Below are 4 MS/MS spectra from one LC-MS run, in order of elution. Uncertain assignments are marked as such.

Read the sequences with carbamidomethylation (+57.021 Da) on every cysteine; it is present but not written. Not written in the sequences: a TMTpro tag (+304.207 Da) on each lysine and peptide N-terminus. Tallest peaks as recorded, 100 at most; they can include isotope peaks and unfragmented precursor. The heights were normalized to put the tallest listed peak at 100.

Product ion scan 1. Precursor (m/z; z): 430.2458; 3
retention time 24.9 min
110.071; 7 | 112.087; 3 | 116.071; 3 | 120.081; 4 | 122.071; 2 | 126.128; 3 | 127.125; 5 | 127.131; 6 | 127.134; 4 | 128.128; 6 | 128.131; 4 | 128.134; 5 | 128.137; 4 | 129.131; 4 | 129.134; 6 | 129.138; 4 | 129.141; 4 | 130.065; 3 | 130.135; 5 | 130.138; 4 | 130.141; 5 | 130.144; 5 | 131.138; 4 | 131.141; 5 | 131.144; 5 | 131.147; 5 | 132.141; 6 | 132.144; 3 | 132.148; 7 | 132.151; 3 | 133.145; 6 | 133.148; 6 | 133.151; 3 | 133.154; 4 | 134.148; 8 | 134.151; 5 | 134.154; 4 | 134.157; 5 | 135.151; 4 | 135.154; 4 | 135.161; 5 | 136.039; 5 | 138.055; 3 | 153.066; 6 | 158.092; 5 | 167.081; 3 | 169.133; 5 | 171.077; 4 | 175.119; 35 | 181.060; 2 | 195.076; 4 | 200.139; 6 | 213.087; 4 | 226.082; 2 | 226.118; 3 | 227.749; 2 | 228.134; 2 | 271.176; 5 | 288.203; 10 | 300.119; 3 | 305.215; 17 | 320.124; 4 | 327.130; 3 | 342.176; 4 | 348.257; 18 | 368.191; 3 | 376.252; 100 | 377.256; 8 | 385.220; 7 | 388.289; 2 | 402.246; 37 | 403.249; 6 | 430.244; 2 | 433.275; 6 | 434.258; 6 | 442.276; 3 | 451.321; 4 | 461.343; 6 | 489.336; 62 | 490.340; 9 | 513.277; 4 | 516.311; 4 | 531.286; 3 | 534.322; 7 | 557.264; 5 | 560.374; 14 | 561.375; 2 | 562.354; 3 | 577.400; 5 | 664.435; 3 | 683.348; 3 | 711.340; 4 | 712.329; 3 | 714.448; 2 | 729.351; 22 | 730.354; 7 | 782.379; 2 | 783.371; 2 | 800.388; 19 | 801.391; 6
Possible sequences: {"ALADT(-18.01)ENLR": "55%", "ALAD(-18.01)TENLR": "30%", "ALADTE(-18.01)NLR": "5%"}
Ion assignments, assuming the first:
* 112.087 = imm R-NH3
* 126.128 = reporter
* 127.125 = reporter
* 127.131 = reporter
* 127.134 = reporter
* 128.128 = reporter
* 128.131 = reporter
* 128.134 = reporter
* 128.137 = reporter
* 129.131 = reporter
* 129.134 = reporter
* 129.138 = reporter
* 129.141 = reporter
* 130.135 = reporter
* 130.138 = reporter
* 130.141 = reporter
* 130.144 = reporter
* 131.138 = reporter
* 131.141 = reporter
* 131.144 = reporter
* 131.147 = reporter
* 132.141 = reporter
* 132.144 = reporter
* 132.148 = reporter
* 132.151 = reporter
* 133.145 = reporter
* 133.148 = reporter
* 133.151 = reporter
* 133.154 = reporter
* 134.148 = reporter
* 134.151 = reporter
* 134.154 = reporter
* 134.157 = reporter
* 135.151 = reporter
* 135.154 = reporter
* 135.161 = reporter
* 158.092 = y1-NH3+
* 175.119 = y1+
* 195.076 = internal-T(-18.01)E-H2O
* 200.139 = internal-NL-CO
* 213.087 = internal-T(-18.01)E
* 228.134 = internal-NL
* 271.176 = y2-NH3+
* 288.203 = y2+
* 305.215 = whole tag
* 327.130 = internal-T(-18.01)EN
* 348.257 = a1+
* 376.252 = b1+
* 377.256 = b1+ M+1
* 385.220 = y3-NH3+
* 402.246 = y3+
* 403.249 = y3+ M+1
* 430.244 = p+++
* 461.343 = a2+
* 489.336 = b2+
* 490.340 = b2+ M+1
* 513.277 = y4-H2O+
* 531.286 = y4+
* 560.374 = b3+
* 561.375 = b3+ M+1
* 711.340 = y6-H2O+
* 712.329 = y6-NH3+
* 729.351 = y6+
* 730.354 = y6+ M+1
* 782.379 = y7-H2O+
* 800.388 = y7+
* 801.391 = y7+ M+1

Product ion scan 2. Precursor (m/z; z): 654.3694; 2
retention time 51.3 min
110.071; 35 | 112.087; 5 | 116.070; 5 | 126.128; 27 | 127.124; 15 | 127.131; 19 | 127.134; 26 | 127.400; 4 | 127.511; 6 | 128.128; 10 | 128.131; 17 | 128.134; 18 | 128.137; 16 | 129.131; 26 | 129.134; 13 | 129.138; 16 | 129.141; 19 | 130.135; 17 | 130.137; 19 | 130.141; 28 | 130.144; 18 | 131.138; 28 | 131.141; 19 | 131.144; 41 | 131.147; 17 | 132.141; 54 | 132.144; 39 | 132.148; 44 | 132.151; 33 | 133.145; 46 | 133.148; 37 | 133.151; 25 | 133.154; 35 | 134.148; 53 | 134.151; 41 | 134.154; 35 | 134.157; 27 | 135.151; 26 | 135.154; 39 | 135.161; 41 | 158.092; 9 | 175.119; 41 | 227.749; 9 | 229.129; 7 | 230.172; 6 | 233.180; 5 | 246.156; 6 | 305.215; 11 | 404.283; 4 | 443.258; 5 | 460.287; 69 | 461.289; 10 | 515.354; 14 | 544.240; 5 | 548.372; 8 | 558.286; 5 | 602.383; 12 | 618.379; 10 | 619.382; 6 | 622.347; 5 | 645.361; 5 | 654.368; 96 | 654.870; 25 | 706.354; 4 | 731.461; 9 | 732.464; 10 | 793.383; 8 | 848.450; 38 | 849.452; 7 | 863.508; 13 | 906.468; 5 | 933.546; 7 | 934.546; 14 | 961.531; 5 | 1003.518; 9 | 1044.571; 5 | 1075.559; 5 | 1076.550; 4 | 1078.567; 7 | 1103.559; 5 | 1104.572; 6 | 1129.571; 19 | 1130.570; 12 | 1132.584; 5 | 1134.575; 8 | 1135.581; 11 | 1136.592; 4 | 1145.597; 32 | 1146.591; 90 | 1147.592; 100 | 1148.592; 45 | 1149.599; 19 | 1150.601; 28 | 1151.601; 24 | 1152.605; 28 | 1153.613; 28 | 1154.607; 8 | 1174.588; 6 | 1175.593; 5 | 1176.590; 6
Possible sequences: {"PLSMDLTAR": "99%"}
Ion assignments:
* 112.087 = imm R-NH3
* 126.128 = reporter
* 127.124 = reporter
* 127.131 = reporter
* 127.134 = reporter
* 128.128 = reporter
* 128.131 = reporter
* 128.134 = reporter
* 128.137 = reporter
* 129.131 = reporter
* 129.134 = reporter
* 129.138 = reporter
* 129.141 = reporter
* 130.135 = reporter
* 130.137 = reporter
* 130.141 = reporter
* 130.144 = reporter
* 131.138 = reporter
* 131.141 = reporter
* 131.144 = reporter
* 131.147 = reporter
* 132.141 = reporter
* 132.144 = reporter
* 132.148 = reporter
* 132.151 = reporter
* 133.145 = reporter
* 133.148 = reporter
* 133.151 = reporter
* 133.154 = reporter
* 134.148 = reporter
* 134.151 = reporter
* 134.154 = reporter
* 134.157 = reporter
* 135.151 = reporter
* 135.154 = reporter
* 135.161 = reporter
* 158.092 = y1-NH3+
* 175.119 = y1+
* 229.129 = y2-NH3+
* 246.156 = y2+
* 305.215 = whole tag
* 443.258 = y4-NH3+
* 460.287 = y4+
* 461.289 = y4+ M+1
* 515.354 = b2+
* 558.286 = y5-NH3+
* 602.383 = b3+
* 645.361 = p-H2O++
* 654.368 = p++
* 654.870 = p++ M+1
* 706.354 = y6+
* 793.383 = y7+
* 848.450 = b5+
* 849.452 = b5+ M+1
* 906.468 = y8+
* 961.531 = b6+
* 1044.571 = b7-H2O+

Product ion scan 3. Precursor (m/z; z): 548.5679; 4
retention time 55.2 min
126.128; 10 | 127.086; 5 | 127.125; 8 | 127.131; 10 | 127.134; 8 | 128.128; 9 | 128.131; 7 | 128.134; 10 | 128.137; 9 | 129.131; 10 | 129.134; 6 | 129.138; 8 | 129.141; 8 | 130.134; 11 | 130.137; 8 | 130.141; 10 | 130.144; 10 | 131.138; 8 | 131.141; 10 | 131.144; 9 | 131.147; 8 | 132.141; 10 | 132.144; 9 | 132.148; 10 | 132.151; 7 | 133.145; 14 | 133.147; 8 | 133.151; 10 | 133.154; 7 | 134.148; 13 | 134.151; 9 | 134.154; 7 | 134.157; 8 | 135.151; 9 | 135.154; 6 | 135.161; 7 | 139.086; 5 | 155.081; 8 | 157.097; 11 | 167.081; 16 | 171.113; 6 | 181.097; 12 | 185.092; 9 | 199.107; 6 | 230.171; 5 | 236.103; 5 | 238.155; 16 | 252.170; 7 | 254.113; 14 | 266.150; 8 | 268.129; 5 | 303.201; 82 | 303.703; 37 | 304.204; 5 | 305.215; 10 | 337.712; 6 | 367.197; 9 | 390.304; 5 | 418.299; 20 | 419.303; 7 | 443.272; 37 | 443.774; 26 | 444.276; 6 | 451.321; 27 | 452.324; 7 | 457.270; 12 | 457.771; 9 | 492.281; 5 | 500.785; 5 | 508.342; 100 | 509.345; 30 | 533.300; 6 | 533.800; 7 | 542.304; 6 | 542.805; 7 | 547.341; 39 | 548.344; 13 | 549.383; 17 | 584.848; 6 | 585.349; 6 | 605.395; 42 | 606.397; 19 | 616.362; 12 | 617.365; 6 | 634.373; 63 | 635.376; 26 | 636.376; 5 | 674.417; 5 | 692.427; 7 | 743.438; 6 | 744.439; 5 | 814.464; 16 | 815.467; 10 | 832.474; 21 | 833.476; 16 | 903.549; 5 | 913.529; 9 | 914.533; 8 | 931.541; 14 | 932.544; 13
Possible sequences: no confident match

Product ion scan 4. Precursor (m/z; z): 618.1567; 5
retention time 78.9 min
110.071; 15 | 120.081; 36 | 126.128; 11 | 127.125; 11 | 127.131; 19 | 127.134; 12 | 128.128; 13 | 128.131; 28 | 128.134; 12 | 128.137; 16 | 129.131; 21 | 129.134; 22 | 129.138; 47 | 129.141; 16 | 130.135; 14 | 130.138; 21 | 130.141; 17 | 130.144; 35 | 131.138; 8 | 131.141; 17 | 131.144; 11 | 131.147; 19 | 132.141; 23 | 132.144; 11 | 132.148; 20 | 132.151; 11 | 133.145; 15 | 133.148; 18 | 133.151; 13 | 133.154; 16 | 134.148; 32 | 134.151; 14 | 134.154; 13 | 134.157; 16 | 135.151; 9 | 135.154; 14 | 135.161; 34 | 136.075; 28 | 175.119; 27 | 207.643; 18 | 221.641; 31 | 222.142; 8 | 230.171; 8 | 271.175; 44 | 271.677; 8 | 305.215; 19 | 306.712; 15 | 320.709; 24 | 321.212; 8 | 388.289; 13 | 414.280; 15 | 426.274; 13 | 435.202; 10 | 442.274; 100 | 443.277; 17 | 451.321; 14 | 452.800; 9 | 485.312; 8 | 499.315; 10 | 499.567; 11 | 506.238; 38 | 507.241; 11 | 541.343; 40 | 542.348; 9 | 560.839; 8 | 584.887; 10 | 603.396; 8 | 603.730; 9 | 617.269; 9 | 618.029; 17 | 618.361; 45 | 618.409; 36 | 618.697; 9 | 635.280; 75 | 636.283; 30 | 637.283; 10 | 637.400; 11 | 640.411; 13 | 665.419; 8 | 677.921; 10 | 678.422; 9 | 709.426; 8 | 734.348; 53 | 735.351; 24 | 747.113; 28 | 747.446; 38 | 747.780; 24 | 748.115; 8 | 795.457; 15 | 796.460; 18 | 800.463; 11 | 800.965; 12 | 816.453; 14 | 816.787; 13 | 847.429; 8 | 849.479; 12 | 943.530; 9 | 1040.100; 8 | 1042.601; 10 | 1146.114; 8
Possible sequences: {"HVVFGKVKEGMNIVEAMER with an M+1 precursor": "99%"}
Ion assignments:
* 110.071 = imm H
* 120.081 = imm F
* 126.128 = reporter
* 127.125 = reporter
* 127.131 = reporter
* 127.134 = reporter
* 128.128 = reporter
* 128.131 = reporter
* 128.134 = reporter
* 128.137 = reporter
* 129.131 = reporter
* 129.134 = reporter
* 129.138 = reporter
* 129.141 = reporter
* 130.135 = reporter
* 130.138 = reporter
* 130.141 = reporter
* 130.144 = reporter
* 131.138 = reporter
* 131.141 = reporter
* 131.144 = reporter
* 131.147 = reporter
* 132.141 = reporter
* 132.144 = reporter
* 132.148 = reporter
* 132.151 = reporter
* 133.145 = reporter
* 133.148 = reporter
* 133.151 = reporter
* 133.154 = reporter
* 134.148 = reporter
* 134.151 = reporter
* 134.154 = reporter
* 134.157 = reporter
* 135.151 = reporter
* 135.154 = reporter
* 135.161 = reporter
* 175.119 = y1+
* 221.641 = b1++
* 222.142 = b1++ M+1
* 271.175 = b2++
* 271.677 = b2++ M+1
* 305.215 = whole tag
* 320.709 = b3++
* 321.212 = b3++ M+1
* 414.280 = a1+
* 426.274 = b6+++
* 435.202 = y3+
* 442.274 = b1+
* 443.277 = b1+ M+1
* 506.238 = y4+
* 507.241 = y4+ M+1
* 541.343 = b2+
* 542.348 = b2+ M+1
* 603.396 = b8+++
* 603.730 = b8+++ M+1
* 635.280 = y5+
* 636.283 = y5+ M+1
* 637.283 = y5+ M+2
* 637.400 = internal-FGK
* 640.411 = b3+
* 665.419 = b10+++
* 734.348 = y6+
* 735.351 = y6+ M+1
* 747.113 = b12+++
* 747.446 = b12+++ M+1
* 747.780 = b12+++ M+2
* 748.115 = b12+++ M+3
* 847.429 = y7+

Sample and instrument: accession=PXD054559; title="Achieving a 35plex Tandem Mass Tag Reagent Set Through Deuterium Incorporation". The sample originates from Homo sapiens. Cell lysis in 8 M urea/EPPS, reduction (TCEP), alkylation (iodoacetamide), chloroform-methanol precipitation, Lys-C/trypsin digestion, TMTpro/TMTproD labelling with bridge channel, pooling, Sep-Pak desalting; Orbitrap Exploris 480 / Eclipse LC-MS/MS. Sample details: material: cells. Digestion protease: trypsin. Fragmentation method: HCD.